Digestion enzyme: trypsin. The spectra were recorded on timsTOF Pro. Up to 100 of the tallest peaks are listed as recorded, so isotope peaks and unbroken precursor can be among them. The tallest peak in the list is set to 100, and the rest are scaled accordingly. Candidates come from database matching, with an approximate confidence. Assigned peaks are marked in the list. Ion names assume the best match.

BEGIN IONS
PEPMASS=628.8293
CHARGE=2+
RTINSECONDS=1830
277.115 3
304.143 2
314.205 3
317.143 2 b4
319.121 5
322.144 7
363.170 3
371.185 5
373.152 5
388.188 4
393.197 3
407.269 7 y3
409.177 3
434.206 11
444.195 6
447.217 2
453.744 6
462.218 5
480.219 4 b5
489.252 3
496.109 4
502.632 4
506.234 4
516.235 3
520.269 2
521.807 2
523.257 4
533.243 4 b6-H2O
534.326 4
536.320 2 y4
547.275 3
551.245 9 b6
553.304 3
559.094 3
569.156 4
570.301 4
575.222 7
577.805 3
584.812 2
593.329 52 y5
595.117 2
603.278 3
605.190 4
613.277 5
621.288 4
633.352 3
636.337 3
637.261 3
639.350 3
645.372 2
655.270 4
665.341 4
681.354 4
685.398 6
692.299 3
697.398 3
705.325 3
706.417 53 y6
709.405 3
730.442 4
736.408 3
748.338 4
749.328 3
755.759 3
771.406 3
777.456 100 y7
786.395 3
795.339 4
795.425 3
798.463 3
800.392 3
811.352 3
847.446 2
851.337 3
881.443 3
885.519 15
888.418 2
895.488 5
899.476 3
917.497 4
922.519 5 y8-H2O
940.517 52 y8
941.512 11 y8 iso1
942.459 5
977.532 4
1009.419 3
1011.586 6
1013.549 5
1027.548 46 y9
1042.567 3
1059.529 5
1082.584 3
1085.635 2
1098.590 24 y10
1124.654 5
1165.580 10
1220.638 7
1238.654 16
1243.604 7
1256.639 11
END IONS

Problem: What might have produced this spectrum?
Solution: ASASYAIGEFIK
Conf.: 0.99

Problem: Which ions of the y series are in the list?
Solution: y3, y4, y5, y6, y7, y8, y9 and y10.

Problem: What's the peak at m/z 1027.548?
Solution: The annotation at m/z 1027.548 is y9, which stands for the last 9 residues (SYAIGEFIK), charge 1+.